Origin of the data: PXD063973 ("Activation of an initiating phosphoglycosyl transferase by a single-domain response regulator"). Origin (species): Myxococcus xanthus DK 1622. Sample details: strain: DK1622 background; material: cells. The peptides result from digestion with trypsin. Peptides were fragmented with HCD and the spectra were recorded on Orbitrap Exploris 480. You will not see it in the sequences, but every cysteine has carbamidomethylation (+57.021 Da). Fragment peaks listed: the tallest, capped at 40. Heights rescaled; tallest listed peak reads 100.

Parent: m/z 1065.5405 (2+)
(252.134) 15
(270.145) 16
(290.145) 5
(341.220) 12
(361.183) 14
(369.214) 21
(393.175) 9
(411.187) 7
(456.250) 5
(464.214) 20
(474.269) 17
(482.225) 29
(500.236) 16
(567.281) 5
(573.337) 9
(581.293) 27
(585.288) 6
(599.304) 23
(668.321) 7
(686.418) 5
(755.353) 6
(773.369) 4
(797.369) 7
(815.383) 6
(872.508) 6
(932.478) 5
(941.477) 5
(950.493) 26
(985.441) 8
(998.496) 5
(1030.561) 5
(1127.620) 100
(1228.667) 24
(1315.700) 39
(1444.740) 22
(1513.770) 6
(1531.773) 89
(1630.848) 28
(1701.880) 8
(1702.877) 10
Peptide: ETPTAVSESTPGTWLVLADR
Match confidence: 99%
Modifications: none; Theoretical neutral mass: 2129.0641 Da; Share of listed intensity explained: 88%; Source protein: Polyketide synthase (MXAN_4528, Q1D3S7); Residues: 1232-1251; Organism: Myxococcus xanthus; Order not shown by the fragments: E1-T2, P3-T4, G12-W14, D19-R20
Peak assignments: 1127.620 y10, 1531.773 y14, 1315.700 y12, 482.225 b5-H2O, 1630.848 y15, 581.293 b6-H2O, 950.493 y18++, 1228.667 y11, 599.304 b6, 1444.740 y13, 369.214 int. PTAV, 474.269 y4, 270.145 int. PTA, 500.236 b5, 252.134 int. PTA-H2O, 361.183 y3, 1702.877 y16 iso1, 573.337 y5, 985.441 b10-H2O, 1701.880 y16, 668.321 b7-H2O, 411.187 b4-H2O, 797.369 b8-H2O, 815.383 b8, 1513.770 y14-H2O, 585.288 int. PTAVSE, 686.418 y6, 290.145 y2, 1030.561 y9